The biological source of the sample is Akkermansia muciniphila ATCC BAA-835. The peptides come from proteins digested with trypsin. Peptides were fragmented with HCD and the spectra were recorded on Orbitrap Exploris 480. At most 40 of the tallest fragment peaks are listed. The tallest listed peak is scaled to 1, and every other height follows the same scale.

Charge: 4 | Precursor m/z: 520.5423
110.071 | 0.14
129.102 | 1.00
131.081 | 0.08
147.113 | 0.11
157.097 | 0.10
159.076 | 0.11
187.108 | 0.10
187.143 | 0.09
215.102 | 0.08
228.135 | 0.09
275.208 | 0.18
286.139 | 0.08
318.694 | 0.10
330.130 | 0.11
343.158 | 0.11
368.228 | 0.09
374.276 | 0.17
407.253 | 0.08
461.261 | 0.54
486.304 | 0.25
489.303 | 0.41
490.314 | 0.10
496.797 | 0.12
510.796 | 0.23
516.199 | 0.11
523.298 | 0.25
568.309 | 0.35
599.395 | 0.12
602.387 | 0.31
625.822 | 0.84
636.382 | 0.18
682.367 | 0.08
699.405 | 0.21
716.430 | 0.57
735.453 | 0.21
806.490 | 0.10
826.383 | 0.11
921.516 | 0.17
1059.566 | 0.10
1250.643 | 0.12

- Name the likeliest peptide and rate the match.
  GVKTHLVADVDDINIDVKK, 99%

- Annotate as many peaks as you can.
  129.102: a2, 625.822: b12++, 716.430: y6, 461.261: b9++, 489.303: y4, 568.309: b11++, 602.387: y5, 523.298: b5, 510.796: b10++, 735.453: b7, 699.405: y6-NH3, 275.208: y2, 636.382: b6, 921.516: b9, 374.276: y3, 110.071: Imm-H, 1250.643: b12, 343.158: DIN internal, 330.130: DVD internal, 147.113: y1, 318.694: b6++, 1059.566: y9, 157.097: b2, 187.108: DV-CO internal, 806.490: b8, 368.228: b7++, 228.135: IN internal, 286.139: VAD internal, 215.102: DV internal, 682.367: b13++